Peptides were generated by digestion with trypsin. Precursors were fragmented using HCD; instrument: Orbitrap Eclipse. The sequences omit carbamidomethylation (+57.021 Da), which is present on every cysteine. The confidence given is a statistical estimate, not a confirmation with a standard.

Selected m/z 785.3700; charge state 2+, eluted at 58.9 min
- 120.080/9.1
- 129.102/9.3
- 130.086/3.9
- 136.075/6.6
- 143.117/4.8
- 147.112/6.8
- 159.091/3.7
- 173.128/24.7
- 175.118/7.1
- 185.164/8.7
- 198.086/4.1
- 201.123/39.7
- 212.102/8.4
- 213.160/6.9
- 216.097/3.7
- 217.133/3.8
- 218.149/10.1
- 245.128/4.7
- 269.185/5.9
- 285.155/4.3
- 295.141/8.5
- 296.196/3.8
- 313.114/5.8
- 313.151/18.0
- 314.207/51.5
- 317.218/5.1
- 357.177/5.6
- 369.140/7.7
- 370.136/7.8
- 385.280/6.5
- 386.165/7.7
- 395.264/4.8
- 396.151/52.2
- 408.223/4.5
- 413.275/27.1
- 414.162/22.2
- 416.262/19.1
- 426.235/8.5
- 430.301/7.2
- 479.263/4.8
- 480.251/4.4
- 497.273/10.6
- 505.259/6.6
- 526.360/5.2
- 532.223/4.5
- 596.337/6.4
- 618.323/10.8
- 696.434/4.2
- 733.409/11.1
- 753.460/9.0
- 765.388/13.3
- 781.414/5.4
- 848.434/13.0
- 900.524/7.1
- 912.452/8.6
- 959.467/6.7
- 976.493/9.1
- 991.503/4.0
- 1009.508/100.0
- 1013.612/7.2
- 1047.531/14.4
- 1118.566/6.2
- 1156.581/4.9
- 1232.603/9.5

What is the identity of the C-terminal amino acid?
Arginine, symbol R.

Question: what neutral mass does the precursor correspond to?
1568.725 Da, found by subtracting 1.00728 from the m/z and multiplying the difference by 2.

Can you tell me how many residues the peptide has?
14 residues in total.

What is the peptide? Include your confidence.
- [Gln->pyro-Glu]-QSNTFPFFSDGLAR: 99%

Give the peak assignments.
  175.118 y1
  416.262 y4
  618.323 y6
  765.388 y7
  912.452 y8
  1009.508 y9
  505.259 y9++
  1156.581 y10
  313.114 b3
  414.162 b4
  991.503 y9-H2O
  396.151 b4-H2O
  386.165 a4
  357.177 DGLA internal
  120.080 imm. F
Apparently also in the isolation window: SLLVIPNTLAVNAAQDSTDLVAK, 3+, precursor 785.10. Ions: y1 147.112, b2 201.123, y2 218.149, b3 314.207, y3 317.218, b4 413.275, y4 430.301, b5 526.360, y7 733.409, y8 848.434, y9 976.493, y10 1047.531, y11 1118.566, y12 1232.603